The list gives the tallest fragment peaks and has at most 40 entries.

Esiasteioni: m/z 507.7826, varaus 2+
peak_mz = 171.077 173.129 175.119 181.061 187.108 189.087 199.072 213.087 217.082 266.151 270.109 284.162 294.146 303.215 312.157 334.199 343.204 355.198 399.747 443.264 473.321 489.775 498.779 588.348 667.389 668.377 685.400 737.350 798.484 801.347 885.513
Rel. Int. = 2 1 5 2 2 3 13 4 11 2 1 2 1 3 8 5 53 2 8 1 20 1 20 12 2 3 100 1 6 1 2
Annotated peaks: 175.119 y1 +R | 303.215 y2 +K | 473.321 y4 +GI | 588.348 y5 +D | 685.400 y6 +P | 343.204 y6^2+ | 798.484 y7 +L | 399.747 y7^2+ | 885.513 y8 +S | 443.264 y8^2+ | 217.082 b2 +ES | 667.389 y6-18 | 668.377 y6-17 | 334.199 y6-18^2+ | 199.072 b2-18 | 312.157 b3-18 | 189.087 a2 | 498.779 p-18^2+ | 213.087 int PD | 270.109 int PDG
Match: ESLPDGIKR, probability 99%
PTMs: none
Molecular formula: C43H75N13O15
Calculated mass: 1013.5506 Da
Matched intensity: 94%
Bond coverage: 7 of 8
Observed mass: 1013.551 Da
Order not fixed by the main ion series: G6-I7

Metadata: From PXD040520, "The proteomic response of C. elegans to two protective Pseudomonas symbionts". This sample is of Caenorhabditis elegans origin. Conditions of this sample: material: whole body; genotype: wild type; treatment: Escherichia coli OP50 (control); time: 12 h post L4 (young adult); medium: peptone-free medium plates. The enzyme used for digestion was trypsin. Acquired on Orbitrap Fusion Lumos with HCD.